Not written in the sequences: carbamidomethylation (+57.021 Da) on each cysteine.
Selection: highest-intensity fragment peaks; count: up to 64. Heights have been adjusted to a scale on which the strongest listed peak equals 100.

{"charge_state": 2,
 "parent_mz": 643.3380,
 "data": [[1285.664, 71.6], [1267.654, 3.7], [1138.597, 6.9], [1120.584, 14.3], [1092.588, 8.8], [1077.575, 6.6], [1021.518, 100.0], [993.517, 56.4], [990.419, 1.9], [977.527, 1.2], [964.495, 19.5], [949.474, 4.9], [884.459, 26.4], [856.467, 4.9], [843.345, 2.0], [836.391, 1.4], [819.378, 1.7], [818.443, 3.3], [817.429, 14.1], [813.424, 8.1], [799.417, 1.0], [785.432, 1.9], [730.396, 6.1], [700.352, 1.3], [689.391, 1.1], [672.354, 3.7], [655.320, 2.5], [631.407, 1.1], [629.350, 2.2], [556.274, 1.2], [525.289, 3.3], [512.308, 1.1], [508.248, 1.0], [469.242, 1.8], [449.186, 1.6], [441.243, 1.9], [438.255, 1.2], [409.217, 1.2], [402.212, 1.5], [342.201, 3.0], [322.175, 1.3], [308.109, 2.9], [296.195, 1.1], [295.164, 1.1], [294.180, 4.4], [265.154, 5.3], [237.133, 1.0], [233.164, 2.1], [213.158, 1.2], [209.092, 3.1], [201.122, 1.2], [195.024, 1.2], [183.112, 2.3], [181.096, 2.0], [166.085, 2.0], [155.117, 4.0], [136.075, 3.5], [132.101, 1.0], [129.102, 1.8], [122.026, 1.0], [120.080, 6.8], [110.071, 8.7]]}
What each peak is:
110.071 immonium H
120.080 immonium F
166.085 y(1)
181.096 a(2)
209.092 b(2)
237.133 int. HV
265.154 y(2)
294.180 a(3)
322.175 b(3)
402.212 y(3)
409.217 y(7)(2+)
469.242 b(4)
556.274 b(5)
629.350 y(5)
730.396 y(6)
785.432 a(7)
799.417 y(7)-H2O
813.424 b(7)
817.429 y(7)
856.467 a(8)
884.459 b(8)
964.495 y(8)
993.517 a(9)
1021.518 b(9)
1077.575 y(9)
1092.588 a(10)
1120.584 b(10)
1285.664 prec
Match: [-17.0265]-QPIFSTRAHVF - confident
Error: -0.0 ppm
Backbone bonds with an ion: 9 of 10
Stretches of unproven order: Q1-P2

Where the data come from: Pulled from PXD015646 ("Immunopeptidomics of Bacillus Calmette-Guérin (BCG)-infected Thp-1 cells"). Experimental condition: organism: Homo sapiens infected with Mycobacterium bovis BCG; strain: THP-1; material: macrophage-like cells (PMA-differentiated); treatment: infection with BCG-GFP; extract: HLA class I-bound peptides (W6/32 immunoprecipitation); fraction: pooled odd HPLC fractions. Take into account that no protease digestion was applied to these peptides. The spectra were recorded on Orbitrap Fusion Lumos.